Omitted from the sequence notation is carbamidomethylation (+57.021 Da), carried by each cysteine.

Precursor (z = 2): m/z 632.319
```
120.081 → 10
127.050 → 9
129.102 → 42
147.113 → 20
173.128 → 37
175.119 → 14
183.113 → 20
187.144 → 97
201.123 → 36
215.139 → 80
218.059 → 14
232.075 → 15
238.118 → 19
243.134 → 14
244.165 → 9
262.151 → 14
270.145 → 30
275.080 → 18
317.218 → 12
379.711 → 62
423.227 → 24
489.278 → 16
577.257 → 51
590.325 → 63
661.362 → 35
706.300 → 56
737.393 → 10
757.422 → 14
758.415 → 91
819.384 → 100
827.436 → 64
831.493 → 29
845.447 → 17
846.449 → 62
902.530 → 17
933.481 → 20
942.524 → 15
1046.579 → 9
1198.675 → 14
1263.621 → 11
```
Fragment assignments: {"y1-H2O": 129.10, "y9": 831.49, "y1": 147.11, "b3": 275.08, "y10": 902.53, "b2": 218.06, "y3": 317.22, "y12": 1046.58}
Proposed sequence: CGGSAGSTVAVAVK, 0.80

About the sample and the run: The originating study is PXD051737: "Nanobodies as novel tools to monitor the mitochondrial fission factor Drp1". Origin (species): Homo sapiens. Recorded for this sample: strain: U2OS; material: cell lysate pull-down (bound fraction); extract: nanotrap immunoprecipitation. The digesting enzyme was trypsin. The mass spectrometer used for acquisition was Q Exactive HF. Multiply charged fragments may be listed at their singly charged m/z, since the data were charge-deconvoluted.